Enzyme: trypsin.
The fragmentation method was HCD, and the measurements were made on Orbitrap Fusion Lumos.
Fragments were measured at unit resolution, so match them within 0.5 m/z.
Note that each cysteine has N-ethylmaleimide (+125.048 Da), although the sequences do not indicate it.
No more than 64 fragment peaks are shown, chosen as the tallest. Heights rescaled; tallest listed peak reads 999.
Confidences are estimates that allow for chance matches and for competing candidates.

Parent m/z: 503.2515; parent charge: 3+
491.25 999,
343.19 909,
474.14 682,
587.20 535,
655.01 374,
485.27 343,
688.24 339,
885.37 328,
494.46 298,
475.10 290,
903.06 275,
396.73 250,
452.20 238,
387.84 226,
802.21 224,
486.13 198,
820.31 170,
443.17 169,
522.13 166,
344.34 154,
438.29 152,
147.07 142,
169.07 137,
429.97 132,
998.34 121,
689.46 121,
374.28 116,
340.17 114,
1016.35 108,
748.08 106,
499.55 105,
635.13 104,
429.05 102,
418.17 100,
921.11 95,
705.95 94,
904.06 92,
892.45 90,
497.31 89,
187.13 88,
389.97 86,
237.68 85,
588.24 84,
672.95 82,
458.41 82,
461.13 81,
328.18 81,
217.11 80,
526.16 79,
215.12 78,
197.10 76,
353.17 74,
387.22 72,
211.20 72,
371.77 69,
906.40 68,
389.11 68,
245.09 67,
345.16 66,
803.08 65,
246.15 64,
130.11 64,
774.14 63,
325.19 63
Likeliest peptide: EYHWGFTLMPVK
Est. probability: 99%
PTMs: none; Calculated monoisotopic mass: 1506.7330 Da; Explained intensity: 45%; Measured neutral mass: 1506.733 Da; Order not fixed by the main ion series: E1-H3, P10-V11
Annotation: 147.07 (y1); 343.19 (y3); 474.14 (y4); 237.68 (y4(2+)); 587.20 (y5); 688.24 (y6); 418.17 (y7(2+)); 892.45 (y8); 429.97 (b3); 820.31 (b6); 921.11 (b7); 461.13 (b7(2+)); 130.11 (y1-NH3); 325.19 (y3-H2O); 655.01 (b5-H2O); 802.21 (b6-H2O); 452.20 (b7-H2O(2+)); 1016.35 (b8-H2O); 497.31 (precursor-H2O(3+)); 475.10 (y4 iso1); 588.24 (y5 iso1); 803.08 (b6-H2O iso1)